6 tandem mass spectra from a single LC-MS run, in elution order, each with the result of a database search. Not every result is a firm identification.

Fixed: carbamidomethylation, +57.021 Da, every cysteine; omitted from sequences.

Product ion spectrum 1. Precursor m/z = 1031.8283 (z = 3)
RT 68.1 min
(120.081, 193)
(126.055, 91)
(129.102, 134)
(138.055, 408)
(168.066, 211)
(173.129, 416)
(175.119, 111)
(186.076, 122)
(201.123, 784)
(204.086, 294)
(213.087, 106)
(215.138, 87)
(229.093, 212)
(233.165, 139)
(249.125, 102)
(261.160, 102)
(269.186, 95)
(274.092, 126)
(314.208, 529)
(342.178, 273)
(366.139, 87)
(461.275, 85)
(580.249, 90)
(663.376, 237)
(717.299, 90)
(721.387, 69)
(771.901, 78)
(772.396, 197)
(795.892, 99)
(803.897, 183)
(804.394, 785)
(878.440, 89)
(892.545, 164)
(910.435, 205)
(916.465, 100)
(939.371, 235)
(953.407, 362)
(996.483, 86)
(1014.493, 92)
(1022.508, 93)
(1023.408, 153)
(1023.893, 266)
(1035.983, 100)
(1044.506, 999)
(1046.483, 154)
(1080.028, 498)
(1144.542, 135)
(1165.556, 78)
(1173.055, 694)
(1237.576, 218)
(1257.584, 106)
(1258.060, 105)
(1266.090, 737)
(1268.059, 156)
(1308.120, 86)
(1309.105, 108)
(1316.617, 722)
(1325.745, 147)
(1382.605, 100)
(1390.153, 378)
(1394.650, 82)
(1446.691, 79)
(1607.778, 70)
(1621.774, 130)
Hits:
1. SLLFTGEGEAPCCMVDNYRPPQPLKGR selected as M+1 [fairly confident, 90%]
Peak labels:
(120.081, 193) imm. F
(126.055, 91) ?
(129.102, 134) ?
(138.055, 408) ?
(168.066, 211) ?
(173.129, 416) a2
(175.119, 111) y1
(186.076, 122) ?
(201.123, 784) b2
(204.086, 294) ?
(213.087, 106) ?
(215.138, 87) ?
(229.093, 212) ?
(233.165, 139) int. LF-CO
(249.125, 102) int. FT
(261.160, 102) int. LF
(269.186, 95) ?
(274.092, 126) ?
(314.208, 529) b3
(342.178, 273) ?
(366.139, 87) ?
(461.275, 85) b4
(580.249, 90) ?
(663.376, 237) y11++
(717.299, 90) ?
(721.387, 69) ?
(771.901, 78) ?
(772.396, 197) ?
(795.892, 99) ?
(803.897, 183) ?
(804.394, 785) ?
(878.440, 89) ?
(892.545, 164) y8
(910.435, 205) ?
(916.465, 100) ?
(939.371, 235) ?
(953.407, 362) ?
(996.483, 86) ?
(1014.493, 92) ?
(1022.508, 93) ?
(1023.408, 153) ?
(1023.893, 266) ?
(1035.983, 100) y17-NH3++
(1044.506, 999) y17++
(1046.483, 154) ?
(1080.028, 498) y18++
(1144.542, 135) y19++
(1165.556, 78) ?
(1173.055, 694) y20++
(1237.576, 218) y21++
(1257.584, 106) y22-NH3++
(1258.060, 105) ?
(1266.090, 737) y22++
(1268.059, 156) ?
(1308.120, 86) ?
(1309.105, 108) ?
(1316.617, 722) y23++
(1325.745, 147) y11
(1382.605, 100) ?
(1390.153, 378) y24++
(1394.650, 82) ?
(1446.691, 79) y25++
(1607.778, 70) ?
(1621.774, 130) ?

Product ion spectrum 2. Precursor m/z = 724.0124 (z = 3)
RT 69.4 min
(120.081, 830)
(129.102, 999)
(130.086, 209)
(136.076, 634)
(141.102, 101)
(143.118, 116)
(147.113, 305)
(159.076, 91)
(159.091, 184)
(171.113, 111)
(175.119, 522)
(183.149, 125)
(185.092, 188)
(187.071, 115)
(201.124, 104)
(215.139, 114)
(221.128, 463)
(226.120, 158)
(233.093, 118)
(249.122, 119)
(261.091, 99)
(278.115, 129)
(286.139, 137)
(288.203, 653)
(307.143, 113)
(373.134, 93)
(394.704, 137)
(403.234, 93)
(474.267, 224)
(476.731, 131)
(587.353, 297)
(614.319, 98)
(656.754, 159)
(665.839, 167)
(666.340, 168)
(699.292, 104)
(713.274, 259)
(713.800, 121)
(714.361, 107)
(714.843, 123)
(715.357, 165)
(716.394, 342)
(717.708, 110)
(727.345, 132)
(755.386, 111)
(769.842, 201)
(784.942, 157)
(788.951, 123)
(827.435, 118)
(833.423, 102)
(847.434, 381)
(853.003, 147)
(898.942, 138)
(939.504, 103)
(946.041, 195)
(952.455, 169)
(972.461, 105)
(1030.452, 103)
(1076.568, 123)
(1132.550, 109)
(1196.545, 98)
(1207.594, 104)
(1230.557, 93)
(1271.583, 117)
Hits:
1. LKDADAVNFN[Deamidated]SM[Oxidation]MEIADLR [leaning, 80%]
2. LKDADAVNFNSM[Oxidation]MEIADLR selected as M+1 [doubtful, 5%]
Peak labels (top candidate):
(120.081, 830) imm. F
(129.102, 999) ?
(130.086, 209) ?
(136.076, 634) ?
(141.102, 101) ?
(143.118, 116) ?
(147.113, 305) ?
(159.076, 91) ?
(159.091, 184) ?
(171.113, 111) ?
(175.119, 522) y1
(183.149, 125) ?
(185.092, 188) ?
(187.071, 115) ?
(201.124, 104) ?
(215.139, 114) ?
(221.128, 463) ?
(226.120, 158) ?
(233.093, 118) ?
(249.122, 119) ?
(261.091, 99) ?
(278.115, 129) ?
(286.139, 137) int. DAV
(288.203, 653) y2
(307.143, 113) ?
(373.134, 93) int. DADA
(394.704, 137) ?
(403.234, 93) y3
(474.267, 224) y4
(476.731, 131) ?
(587.353, 297) y5
(614.319, 98) b6
(656.754, 159) ?
(665.839, 167) ?
(666.340, 168) ?
(699.292, 104) ?
(713.274, 259) ?
(713.800, 121) ?
(714.361, 107) ?
(714.843, 123) ?
(715.357, 165) ?
(716.394, 342) y6
(717.708, 110) ?
(727.345, 132) ?
(755.386, 111) ?
(769.842, 201) y13-H2O++
(784.942, 157) ?
(788.951, 123) ?
(827.435, 118) b8
(833.423, 102) ?
(847.434, 381) y7
(853.003, 147) ?
(898.942, 138) ?
(939.504, 103) ?
(946.041, 195) ?
(952.455, 169) ?
(972.461, 105) ?
(1030.452, 103) ?
(1076.568, 123) ?
(1132.550, 109) ?
(1196.545, 98) y10
(1207.594, 104) ?
(1230.557, 93) ?
(1271.583, 117) ?

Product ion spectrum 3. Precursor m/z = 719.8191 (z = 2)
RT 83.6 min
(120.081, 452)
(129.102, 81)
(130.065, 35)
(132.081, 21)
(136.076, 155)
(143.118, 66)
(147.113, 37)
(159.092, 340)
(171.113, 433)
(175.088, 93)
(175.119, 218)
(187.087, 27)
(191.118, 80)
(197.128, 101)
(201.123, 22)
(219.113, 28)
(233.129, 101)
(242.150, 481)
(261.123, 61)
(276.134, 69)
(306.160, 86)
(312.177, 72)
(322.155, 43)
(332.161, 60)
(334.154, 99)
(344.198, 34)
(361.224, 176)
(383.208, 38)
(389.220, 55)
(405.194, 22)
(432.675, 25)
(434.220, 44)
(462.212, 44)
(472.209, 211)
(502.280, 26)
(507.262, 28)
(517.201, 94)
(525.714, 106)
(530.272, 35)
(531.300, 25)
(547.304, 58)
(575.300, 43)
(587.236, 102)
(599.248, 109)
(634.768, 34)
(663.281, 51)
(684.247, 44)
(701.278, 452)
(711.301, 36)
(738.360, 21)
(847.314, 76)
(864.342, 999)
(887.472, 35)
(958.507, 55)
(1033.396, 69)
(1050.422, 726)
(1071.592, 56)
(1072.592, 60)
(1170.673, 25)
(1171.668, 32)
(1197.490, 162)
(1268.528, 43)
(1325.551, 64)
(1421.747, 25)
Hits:
1. LGAFWYNDCHR [confident, 99%]
Peak labels:
(120.081, 452) imm. F
(129.102, 81) ?
(130.065, 35) ?
(132.081, 21) ?
(136.076, 155) imm. Y
(143.118, 66) a2
(147.113, 37) ?
(159.092, 340) imm. W
(171.113, 433) b2
(175.088, 93) ?
(175.119, 218) y1
(187.087, 27) ?
(191.118, 80) int. AF-CO
(197.128, 101) ?
(201.123, 22) ?
(219.113, 28) int. AF
(233.129, 101) ?
(242.150, 481) b3
(261.123, 61) ?
(276.134, 69) int. GAF
(306.160, 86) int. FW-CO
(312.177, 72) y2
(322.155, 43) ?
(332.161, 60) ?
(334.154, 99) int. FW
(344.198, 34) ?
(361.224, 176) a4
(383.208, 38) ?
(389.220, 55) b4
(405.194, 22) int. AFW
(432.675, 25) y6++
(434.220, 44) ?
(462.212, 44) int. GAFW
(472.209, 211) y3
(502.280, 26) ?
(507.262, 28) ?
(517.201, 94) y7-NH3++
(525.714, 106) y7++
(530.272, 35) ?
(531.300, 25) ?
(547.304, 58) a5
(575.300, 43) b5
(587.236, 102) y4
(599.248, 109) y8++
(634.768, 34) y9++
(663.281, 51) y10++
(684.247, 44) y5-NH3
(701.278, 452) y5
(711.301, 36) precursor-NH3++
(738.360, 21) b6
(847.314, 76) y6-NH3
(864.342, 999) y6
(887.472, 35) ?
(958.507, 55) ?
(1033.396, 69) y7-NH3
(1050.422, 726) y7
(1071.592, 56) ?
(1072.592, 60) ?
(1170.673, 25) ?
(1171.668, 32) ?
(1197.490, 162) y8
(1268.528, 43) y9
(1325.551, 64) y10
(1421.747, 25) ?

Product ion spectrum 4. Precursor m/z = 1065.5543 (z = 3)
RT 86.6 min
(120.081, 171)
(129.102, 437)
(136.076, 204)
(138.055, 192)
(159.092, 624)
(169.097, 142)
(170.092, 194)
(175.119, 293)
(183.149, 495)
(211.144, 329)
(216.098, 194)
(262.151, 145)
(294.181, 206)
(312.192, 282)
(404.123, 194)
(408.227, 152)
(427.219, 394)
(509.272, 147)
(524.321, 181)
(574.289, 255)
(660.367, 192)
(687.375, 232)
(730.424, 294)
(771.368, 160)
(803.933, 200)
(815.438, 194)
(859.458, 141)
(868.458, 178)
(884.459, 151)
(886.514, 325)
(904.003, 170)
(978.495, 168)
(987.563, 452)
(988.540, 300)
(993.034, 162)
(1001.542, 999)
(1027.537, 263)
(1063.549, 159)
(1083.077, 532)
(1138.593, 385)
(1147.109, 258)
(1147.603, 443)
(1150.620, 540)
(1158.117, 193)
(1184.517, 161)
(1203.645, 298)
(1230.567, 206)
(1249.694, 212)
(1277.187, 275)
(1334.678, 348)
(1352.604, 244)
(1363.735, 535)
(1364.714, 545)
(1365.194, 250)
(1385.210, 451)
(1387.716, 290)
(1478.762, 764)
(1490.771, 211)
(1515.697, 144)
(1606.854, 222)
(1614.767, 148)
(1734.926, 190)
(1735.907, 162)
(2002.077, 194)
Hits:
1. GGTPLTDFIQYPAVQKN[Deamidated]NVYTGVSQIQVR [leaning, 65%]
2. GGTPLTDFIQYPAVQKNN[Deamidated]VYTGVSQIQVR [doubtful, 35%]
Peak labels (top candidate):
(120.081, 171) imm. F
(129.102, 437) ?
(136.076, 204) imm. Y
(138.055, 192) ?
(159.092, 624) ?
(169.097, 142) int. PA
(170.092, 194) ?
(175.119, 293) y1
(183.149, 495) int. PL-CO
(211.144, 329) int. PL
(216.098, 194) b3
(262.151, 145) ?
(294.181, 206) int. TPL-H2O
(312.192, 282) int. TPL
(404.123, 194) ?
(408.227, 152) b5-H2O
(427.219, 394) int. PLTD
(509.272, 147) b6-H2O
(524.321, 181) int. PAVQK
(574.289, 255) int. PLTDF
(660.367, 192) ?
(687.375, 232) int. PLTDFI
(730.424, 294) y6
(771.368, 160) b8-H2O
(803.933, 200) y14++
(815.438, 194) ?
(859.458, 141) y15-NH3++
(868.458, 178) ?
(884.459, 151) b9-H2O
(886.514, 325) y8
(904.003, 170) ?
(978.495, 168) ?
(987.563, 452) y9
(988.540, 300) ?
(993.034, 162) y18-NH3++
(1001.542, 999) y18++
(1027.537, 263) y27+++
(1063.549, 159) ?
(1083.077, 532) y19++
(1138.593, 385) y20-NH3++
(1147.109, 258) y20++
(1147.603, 443) y20++ M+1
(1150.620, 540) y10
(1158.117, 193) ?
(1184.517, 161) ?
(1203.645, 298) y21++
(1230.567, 206) ?
(1249.694, 212) y11
(1277.187, 275) y22++
(1334.678, 348) y23++
(1352.604, 244) ?
(1363.735, 535) y12
(1364.714, 545) ?
(1365.194, 250) ?
(1385.210, 451) y24++
(1387.716, 290) ?
(1478.762, 764) y13
(1490.771, 211) ?
(1515.697, 144) ?
(1606.854, 222) y14
(1614.767, 148) ?
(1734.926, 190) y15
(1735.907, 162) ?
(2002.077, 194) y18

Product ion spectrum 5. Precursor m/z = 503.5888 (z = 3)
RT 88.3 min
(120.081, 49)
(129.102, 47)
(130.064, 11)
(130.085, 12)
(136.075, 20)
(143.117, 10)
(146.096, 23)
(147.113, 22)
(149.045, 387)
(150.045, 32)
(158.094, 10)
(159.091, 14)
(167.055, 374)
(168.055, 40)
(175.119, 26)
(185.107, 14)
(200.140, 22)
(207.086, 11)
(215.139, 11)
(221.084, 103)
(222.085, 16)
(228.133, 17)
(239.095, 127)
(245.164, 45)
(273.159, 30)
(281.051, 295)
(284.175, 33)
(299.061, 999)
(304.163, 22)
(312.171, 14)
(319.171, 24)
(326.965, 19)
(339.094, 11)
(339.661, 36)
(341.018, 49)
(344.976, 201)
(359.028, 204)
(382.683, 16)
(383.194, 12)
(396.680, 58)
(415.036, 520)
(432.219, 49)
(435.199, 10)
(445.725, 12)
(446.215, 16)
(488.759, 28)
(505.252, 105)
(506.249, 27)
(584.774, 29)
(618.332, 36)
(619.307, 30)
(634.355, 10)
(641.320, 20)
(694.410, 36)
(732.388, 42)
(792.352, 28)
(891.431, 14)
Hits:
1. GGIIAIDNVLWSGR + a calcium ion in place of two protons (+37.947 Da) (site open) [tentative, 40%]
2. other [tentative, 60%]
Peak labels:
(120.081, 49) ?
(129.102, 47) ?
(130.064, 11) ?
(130.085, 12) ?
(136.075, 20) ?
(143.117, 10) ?
(146.096, 23) ?
(147.113, 22) ?
(149.045, 387) ?
(150.045, 32) ?
(158.094, 10) y1-NH3
(159.091, 14) imm. W
(167.055, 374) ?
(168.055, 40) ?
(175.119, 26) y1
(185.107, 14) ?
(200.140, 22) a3
(207.086, 11) ?
(215.139, 11) ?
(221.084, 103) ?
(222.085, 16) ?
(228.133, 17) b3
(239.095, 127) ?
(245.164, 45) ?
(273.159, 30) ?
(281.051, 295) ?
(284.175, 33) ?
(299.061, 999) ?
(304.163, 22) ?
(312.171, 14) ?
(319.171, 24) y3
(326.965, 19) ?
(339.094, 11) ?
(339.661, 36) ?
(341.018, 49) ?
(344.976, 201) ?
(359.028, 204) ?
(382.683, 16) ?
(383.194, 12) ?
(396.680, 58) ?
(415.036, 520) ?
(432.219, 49) ?
(435.199, 10) ?
(445.725, 12) ?
(446.215, 16) ?
(488.759, 28) ?
(505.252, 105) y4
(506.249, 27) ?
(584.774, 29) y10++
(618.332, 36) y5
(619.307, 30) ?
(634.355, 10) ?
(641.320, 20) y11++
(694.410, 36) ?
(732.388, 42) ?
(792.352, 28) b8
(891.431, 14) b9

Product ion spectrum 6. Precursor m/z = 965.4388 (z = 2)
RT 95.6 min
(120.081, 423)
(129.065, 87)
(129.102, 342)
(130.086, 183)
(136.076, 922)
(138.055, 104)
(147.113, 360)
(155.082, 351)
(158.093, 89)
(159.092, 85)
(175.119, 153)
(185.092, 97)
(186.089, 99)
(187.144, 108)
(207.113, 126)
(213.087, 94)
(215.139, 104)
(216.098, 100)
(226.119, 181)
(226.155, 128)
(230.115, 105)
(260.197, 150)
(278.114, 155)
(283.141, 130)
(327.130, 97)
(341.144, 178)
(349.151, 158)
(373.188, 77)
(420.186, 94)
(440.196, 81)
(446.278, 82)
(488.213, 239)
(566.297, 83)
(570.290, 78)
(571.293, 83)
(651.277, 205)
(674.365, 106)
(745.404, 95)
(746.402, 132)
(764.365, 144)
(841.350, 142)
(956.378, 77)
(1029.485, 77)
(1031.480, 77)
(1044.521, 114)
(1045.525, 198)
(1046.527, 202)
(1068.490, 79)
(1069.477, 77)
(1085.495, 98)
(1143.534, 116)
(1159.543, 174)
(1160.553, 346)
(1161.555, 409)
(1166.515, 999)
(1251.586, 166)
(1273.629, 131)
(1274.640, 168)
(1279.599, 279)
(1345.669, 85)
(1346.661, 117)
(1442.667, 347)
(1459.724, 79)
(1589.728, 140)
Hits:
1. DPQFYLPIDCDDIYR [confident, 99%]
Peak labels:
(120.081, 423) imm. F
(129.065, 87) ?
(129.102, 342) ?
(130.086, 183) ?
(136.076, 922) imm. Y
(138.055, 104) ?
(147.113, 360) ?
(155.082, 351) ?
(158.093, 89) y1-NH3
(159.092, 85) ?
(175.119, 153) y1
(185.092, 97) a2
(186.089, 99) ?
(187.144, 108) ?
(207.113, 126) ?
(213.087, 94) b2
(215.139, 104) ?
(216.098, 100) ?
(226.119, 181) int. PQ
(226.155, 128) ?
(230.115, 105) ?
(260.197, 150) ?
(278.114, 155) ?
(283.141, 130) ?
(327.130, 97) ?
(341.144, 178) b3
(349.151, 158) ?
(373.188, 77) int. PQF
(420.186, 94) ?
(440.196, 81) ?
(446.278, 82) ?
(488.213, 239) b4
(566.297, 83) y4
(570.290, 78) ?
(571.293, 83) ?
(651.277, 205) b5
(674.365, 106) ?
(745.404, 95) ?
(746.402, 132) ?
(764.365, 144) b6
(841.350, 142) y6
(956.378, 77) y7
(1029.485, 77) ?
(1031.480, 77) ?
(1044.521, 114) ?
(1045.525, 198) ?
(1046.527, 202) ?
(1068.490, 79) ?
(1069.477, 77) ?
(1085.495, 98) ?
(1143.534, 116) ?
(1159.543, 174) ?
(1160.553, 346) ?
(1161.555, 409) ?
(1166.515, 999) y9
(1251.586, 166) ?
(1273.629, 131) ?
(1274.640, 168) ?
(1279.599, 279) y10
(1345.669, 85) ?
(1346.661, 117) ?
(1442.667, 347) y11
(1459.724, 79) ?
(1589.728, 140) y12

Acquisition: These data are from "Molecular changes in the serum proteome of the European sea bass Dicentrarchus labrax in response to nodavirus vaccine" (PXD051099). The biological source of the sample is Dicentrarchus labrax. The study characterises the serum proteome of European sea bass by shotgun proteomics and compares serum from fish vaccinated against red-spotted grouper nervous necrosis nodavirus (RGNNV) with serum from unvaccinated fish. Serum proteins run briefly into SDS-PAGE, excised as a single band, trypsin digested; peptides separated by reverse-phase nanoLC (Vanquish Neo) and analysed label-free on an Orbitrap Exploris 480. Conditions of this sample: material: blood serum. The peptides come from proteins digested with trypsin. Measured on Orbitrap Exploris 480.